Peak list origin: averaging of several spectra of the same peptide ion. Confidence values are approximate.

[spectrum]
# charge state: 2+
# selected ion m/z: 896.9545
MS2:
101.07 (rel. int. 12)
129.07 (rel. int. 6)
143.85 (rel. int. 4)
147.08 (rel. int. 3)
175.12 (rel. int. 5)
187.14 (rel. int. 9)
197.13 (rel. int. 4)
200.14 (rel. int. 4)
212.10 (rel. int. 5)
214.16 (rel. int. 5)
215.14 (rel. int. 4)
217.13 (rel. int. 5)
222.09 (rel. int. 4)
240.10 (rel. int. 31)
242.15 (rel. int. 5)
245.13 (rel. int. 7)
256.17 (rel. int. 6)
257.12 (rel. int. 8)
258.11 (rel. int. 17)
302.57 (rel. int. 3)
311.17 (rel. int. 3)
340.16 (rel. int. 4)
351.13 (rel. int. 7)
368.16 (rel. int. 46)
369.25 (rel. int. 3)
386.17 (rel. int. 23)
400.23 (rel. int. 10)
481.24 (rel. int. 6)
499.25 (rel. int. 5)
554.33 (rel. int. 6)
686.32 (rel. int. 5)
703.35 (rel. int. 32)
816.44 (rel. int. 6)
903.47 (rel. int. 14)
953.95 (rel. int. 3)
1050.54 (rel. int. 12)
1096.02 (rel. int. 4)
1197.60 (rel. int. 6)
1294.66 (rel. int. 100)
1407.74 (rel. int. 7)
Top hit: EQQLPFFSLPGTSWR (0.99)
Chemical formula: C84H121N21O23; Calculated monoisotopic mass: 1791.8944 Da; Share of listed intensity explained: 79%
Matched peaks: 1294.66 -> y11 | 368.16 -> b3-H2O | 703.35 -> y6 | 240.10 -> b2-H2O | 386.17 -> b3 | 258.11 -> b2 | 903.47 -> y8 | 101.07 -> immonium Q | 1050.54 -> y9 | 257.12 -> int(QQ) | 1407.74 -> y12 | 245.13 -> int(PF) | 816.44 -> y7 | 481.24 -> b4-H2O | 1197.60 -> y10 | 686.32 -> y6-NH3 | 217.13 -> int(PF-CO) | 242.15 -> int(QL) | 175.12 -> y1 | 214.16 -> int(QL-CO) | 499.25 -> b4

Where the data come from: Sample organism: Escherichia coli. Fragmented using HCD.